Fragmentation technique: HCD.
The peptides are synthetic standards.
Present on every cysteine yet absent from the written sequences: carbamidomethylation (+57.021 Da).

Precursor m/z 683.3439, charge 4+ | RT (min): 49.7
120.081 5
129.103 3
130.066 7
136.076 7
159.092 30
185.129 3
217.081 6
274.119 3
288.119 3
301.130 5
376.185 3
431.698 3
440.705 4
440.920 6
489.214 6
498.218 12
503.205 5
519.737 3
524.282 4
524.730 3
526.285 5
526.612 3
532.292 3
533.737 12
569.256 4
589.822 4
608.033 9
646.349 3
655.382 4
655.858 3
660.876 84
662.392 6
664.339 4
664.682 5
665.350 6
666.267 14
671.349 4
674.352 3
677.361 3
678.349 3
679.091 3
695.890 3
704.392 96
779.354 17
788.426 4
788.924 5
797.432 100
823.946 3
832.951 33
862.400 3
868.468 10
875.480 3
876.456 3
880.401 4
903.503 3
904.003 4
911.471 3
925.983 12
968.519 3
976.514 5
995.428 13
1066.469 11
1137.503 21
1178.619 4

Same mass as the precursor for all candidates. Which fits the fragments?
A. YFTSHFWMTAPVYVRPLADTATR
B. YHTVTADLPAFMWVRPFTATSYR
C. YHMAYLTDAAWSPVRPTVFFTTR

C - YHMAYLTDAAWSPVRPTVFFTTR.

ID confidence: firm
Assigned peaks:
797.432  y13++
704.392  y12++
660.876  y11++
832.951  y14++
159.092  imm(W)
1137.503  b10
779.354  b6
666.267  b5
995.428  b8
498.218  b8++
925.983  y16++
533.737  b9++
1066.469  b9
868.468  y15++
136.076  imm(Y)
440.920  y11+++
217.081  internal TD
489.214  b8-H2O++
120.081  imm(F)
976.514  y17++
301.130  b2
788.924  y13-NH3++
503.205  b4
671.349  y5
524.282  y4
788.426  y13-H2O++
569.256  b10++
440.705  b7++
880.401  b7
862.400  b7-H2O
431.698  b7-H2O++
968.519  y8
274.119  internal WS
524.730  b9-H2O++
288.119  internal TDA
679.091  parent-NH3++++
823.946  y14-H2O++